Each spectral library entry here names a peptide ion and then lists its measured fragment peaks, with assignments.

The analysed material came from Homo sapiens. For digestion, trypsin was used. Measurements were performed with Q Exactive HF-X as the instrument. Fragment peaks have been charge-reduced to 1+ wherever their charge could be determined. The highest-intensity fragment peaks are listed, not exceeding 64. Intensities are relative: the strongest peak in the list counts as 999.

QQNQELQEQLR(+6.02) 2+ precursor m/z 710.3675
m/z 1401.721 I 999
m/z 1302.651 I 54
m/z 1163.613 I 438 = y9
m/z 1158.504 I 104
m/z 1157.531 I 39
m/z 1077.547 I 138
m/z 1059.535 I 310
m/z 1058.530 I 167
m/z 1049.570 I 206 = y8
m/z 1047.477 I 168
m/z 1042.508 I 48
m/z 1032.545 I 54 = y8-NH3
m/z 1029.453 I 43
m/z 960.433 I 84
m/z 949.495 I 346
m/z 948.492 I 48
m/z 931.484 I 74
m/z 921.514 I 349 = y7
m/z 903.497 I 40 = y7-H2O
m/z 862.461 I 137
m/z 842.349 I 52
m/z 792.468 I 458 = y6
m/z 744.389 I 76
m/z 731.322 I 88
m/z 702.374 I 80
m/z 693.349 I 123
m/z 692.854 I 114
m/z 679.386 I 288 = y5
m/z 662.357 I 86 = y5-NH3
m/z 661.365 I 38
m/z 633.353 I 93
m/z 611.251 I 89 = b5-NH3
m/z 610.260 I 38 = b5-H2O
m/z 594.222 I 43
m/z 579.260 I 42
m/z 577.196 I 44
m/z 564.318 I 37
m/z 551.327 I 230 = y4
m/z 521.271 I 41
m/z 519.311 I 46
m/z 482.203 I 79 = b4-NH3
m/z 465.176 I 50
m/z 422.284 I 115 = y3
m/z 404.281 I 122
m/z 375.204 I 85
m/z 371.168 I 76 = b3
m/z 355.129 I 44
m/z 354.141 I 87 = b3-NH3
m/z 347.260 I 52
m/z 337.117 I 75
m/z 300.121 I 66
m/z 294.224 I 73 = y2
m/z 257.126 I 67 = b2
m/z 247.145 I 249
m/z 243.111 I 103
m/z 240.099 I 155 = b2-NH3
m/z 239.115 I 102 = b2-H2O
m/z 228.134 I 76
m/z 226.084 I 78
m/z 219.150 I 713
m/z 217.083 I 48
m/z 216.099 I 65
m/z 212.104 I 58
m/z 210.790 I 75
Posterior probability: 99%